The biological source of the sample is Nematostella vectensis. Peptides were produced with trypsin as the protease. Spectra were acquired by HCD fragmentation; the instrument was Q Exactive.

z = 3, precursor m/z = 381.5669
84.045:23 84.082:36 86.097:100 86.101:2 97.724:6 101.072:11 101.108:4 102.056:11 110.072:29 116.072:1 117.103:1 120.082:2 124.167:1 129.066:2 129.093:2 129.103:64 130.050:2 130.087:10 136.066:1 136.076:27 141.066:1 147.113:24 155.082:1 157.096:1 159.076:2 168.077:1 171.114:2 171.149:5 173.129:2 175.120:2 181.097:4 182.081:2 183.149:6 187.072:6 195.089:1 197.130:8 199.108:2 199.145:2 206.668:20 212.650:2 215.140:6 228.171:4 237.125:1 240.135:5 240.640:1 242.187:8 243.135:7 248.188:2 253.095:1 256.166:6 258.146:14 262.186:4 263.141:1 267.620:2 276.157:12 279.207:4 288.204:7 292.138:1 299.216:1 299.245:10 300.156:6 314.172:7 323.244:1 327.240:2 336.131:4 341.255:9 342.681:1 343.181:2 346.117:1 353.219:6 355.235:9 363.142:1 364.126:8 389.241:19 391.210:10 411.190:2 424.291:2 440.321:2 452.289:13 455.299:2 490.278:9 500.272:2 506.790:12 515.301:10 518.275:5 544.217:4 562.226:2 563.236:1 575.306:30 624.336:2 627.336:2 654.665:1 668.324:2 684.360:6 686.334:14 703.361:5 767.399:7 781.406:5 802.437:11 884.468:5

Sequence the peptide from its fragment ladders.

A neutral mass of 1141.679 Da follows from the precursor at m/z 381.5669 with charge 3+.

y ladder (C-terminus first), start = water + proton (19.018):
y1 147.113: +128.095 = K
y2 276.157: +129.044 = E
y3 389.241: +113.084 = L/I
y4 518.275: +129.034 = E
y5 575.306: +57.031 = G
y6 703.361: +128.055 = Q
y7 802.437: +99.076 = V
Spacing between the final y ion and MH+: 340.25 = a gap (residues unknown)

Reading the b ions from the N-terminus, with a proton (1.007) as the start:
b2 242.187: +241.180 = maybe K + L/I; order not shown
b3 341.255: +99.068 = V
b4 440.321: +99.066 = V

From these steps alone: [241.180]VVQGELEK. L is written for L/I.

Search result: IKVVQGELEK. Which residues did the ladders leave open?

IK weighs 241.179, for the gap of 241.180.
Whole peptide: calculated 1141.671 Da, measured 1141.679.

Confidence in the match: very high, 99%
Peaks accounted for: 84.045 immonium E-H2O | 84.082 immonium K-NH3 | 86.097 immonium L/I | 101.072 immonium Q | 101.108 immonium K | 102.056 immonium E | 129.103 y1-H2O | 130.087 y1-NH3 | 147.113 y1 | 242.187 b2 | 258.146 y2-H2O | 276.157 y2 | 300.156 int GEL | 323.244 b3-H2O | 327.240 int KVV | 341.255 b3 | 343.181 y6-H2O++ | 389.241 y3 | 440.321 b4 | 455.299 int KVVQ | 490.278 b9-NH3++ | 500.272 y4-H2O | 506.790 y9-NH3++ | 515.301 y9++ | 518.275 y4 | 575.306 y5 | 686.334 y6-NH3 | 703.361 y6 | 802.437 y7 | 884.468 y8-NH3